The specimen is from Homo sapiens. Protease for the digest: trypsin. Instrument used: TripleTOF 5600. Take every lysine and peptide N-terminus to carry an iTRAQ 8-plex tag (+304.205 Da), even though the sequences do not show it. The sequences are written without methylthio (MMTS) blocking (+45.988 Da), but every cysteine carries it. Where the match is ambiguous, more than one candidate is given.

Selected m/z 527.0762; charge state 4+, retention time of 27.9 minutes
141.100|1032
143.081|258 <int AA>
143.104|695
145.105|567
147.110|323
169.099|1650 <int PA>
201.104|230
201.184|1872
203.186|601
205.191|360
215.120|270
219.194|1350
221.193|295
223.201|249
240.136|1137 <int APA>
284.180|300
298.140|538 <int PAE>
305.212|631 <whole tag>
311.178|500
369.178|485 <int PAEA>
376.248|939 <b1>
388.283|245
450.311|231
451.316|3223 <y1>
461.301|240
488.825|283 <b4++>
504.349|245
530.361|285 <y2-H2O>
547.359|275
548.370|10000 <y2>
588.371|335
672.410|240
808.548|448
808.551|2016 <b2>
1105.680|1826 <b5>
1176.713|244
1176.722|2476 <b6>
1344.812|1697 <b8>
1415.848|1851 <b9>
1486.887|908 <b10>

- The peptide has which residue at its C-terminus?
  Lysine, i.e. K.

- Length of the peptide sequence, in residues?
  Peptide length = 13 residues.

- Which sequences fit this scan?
  AKPAEAPAAAAPK
Confidence: 99%
Not ruled out: none close